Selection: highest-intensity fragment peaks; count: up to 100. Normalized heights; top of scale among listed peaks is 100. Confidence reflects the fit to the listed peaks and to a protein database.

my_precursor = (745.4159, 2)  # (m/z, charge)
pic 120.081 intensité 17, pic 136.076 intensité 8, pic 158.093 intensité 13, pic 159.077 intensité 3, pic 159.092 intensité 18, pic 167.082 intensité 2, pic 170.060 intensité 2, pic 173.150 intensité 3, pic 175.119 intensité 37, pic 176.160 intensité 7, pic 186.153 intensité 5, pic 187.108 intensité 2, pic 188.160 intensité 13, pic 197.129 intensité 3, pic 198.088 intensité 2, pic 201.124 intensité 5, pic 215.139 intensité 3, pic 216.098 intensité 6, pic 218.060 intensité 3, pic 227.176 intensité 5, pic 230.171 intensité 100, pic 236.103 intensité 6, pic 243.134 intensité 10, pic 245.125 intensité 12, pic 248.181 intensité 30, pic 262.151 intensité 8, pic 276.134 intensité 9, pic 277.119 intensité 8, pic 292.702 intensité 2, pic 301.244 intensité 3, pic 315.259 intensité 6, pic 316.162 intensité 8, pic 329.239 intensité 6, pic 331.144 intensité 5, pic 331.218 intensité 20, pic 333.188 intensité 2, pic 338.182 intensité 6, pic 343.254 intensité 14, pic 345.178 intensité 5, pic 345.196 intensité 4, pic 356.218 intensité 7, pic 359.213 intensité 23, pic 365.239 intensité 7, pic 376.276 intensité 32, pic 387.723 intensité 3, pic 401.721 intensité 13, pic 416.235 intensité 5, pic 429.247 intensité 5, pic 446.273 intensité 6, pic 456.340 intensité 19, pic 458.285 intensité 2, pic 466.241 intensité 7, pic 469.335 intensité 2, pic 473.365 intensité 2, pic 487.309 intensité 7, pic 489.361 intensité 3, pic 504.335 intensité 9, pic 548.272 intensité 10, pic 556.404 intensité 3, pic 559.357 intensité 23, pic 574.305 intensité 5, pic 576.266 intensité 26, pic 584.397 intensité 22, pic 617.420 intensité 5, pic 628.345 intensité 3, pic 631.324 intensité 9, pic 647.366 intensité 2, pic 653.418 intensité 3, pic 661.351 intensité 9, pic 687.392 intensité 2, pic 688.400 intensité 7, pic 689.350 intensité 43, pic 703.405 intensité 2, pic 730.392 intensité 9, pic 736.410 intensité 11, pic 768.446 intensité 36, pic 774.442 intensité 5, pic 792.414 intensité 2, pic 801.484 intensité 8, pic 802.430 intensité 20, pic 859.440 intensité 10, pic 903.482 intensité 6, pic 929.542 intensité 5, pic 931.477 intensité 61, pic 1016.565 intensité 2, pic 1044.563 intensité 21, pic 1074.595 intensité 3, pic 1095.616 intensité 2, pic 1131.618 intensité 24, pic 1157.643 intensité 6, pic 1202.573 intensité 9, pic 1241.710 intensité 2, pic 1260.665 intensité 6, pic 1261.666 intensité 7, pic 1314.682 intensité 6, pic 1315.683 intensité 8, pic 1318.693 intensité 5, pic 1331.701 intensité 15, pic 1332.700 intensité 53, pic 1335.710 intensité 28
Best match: [+229.1629]-EGC[+57.0215]LIEILASR (prob. 99%)
PTMs: a TMT 6/10/11-plex tag on the N-terminus and carbamidomethylation on C3
Chemical formula: C61[13C]4H113N16[15N]O20S
Precursor error: -0.0 ppm
Backbone bonds with an ion: 10 of 10
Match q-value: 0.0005
Protein: Annexin A4 (ANXA4, P09525)
Taxon: Homo sapiens
Specificity: one end was not made by the enzyme
Matched peaks:
175.12	y1
262.15	y2
333.19	y3
446.27	y4
559.36	y5
688.40	y6
801.48	y7
1074.60	y9
1131.62	y10
359.21	b1
416.24	b2
576.27	b3
689.35	b4
802.43	b5
931.48	b6
1044.56	b7
1157.64	b8
158.09	y1-NH3
245.13	y2-NH3
316.16	y3-NH3
429.25	y4-NH3
331.22	a1
548.27	a3
661.35	a4
774.44	a5
903.48	a6
1016.57	a7
736.41	p-H2O²⁺
331.14	int(GC[+57.0215]L)
356.22	int(LIE)
230.17	whole tag

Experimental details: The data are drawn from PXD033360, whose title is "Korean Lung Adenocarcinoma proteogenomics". The sample was obtained from Homo sapiens. Conditions of this sample: material: lung tissue; clinical group: never-smoker lung adenocarcinoma without EGFR or ALK alteration; extract: tryptic peptides, high-pH reversed-phase fraction, global proteome; fraction: 21. Peptides were produced with trypsin as the protease. The mass spectrometer used was Q Exactive, with HCD as the fragmentation method.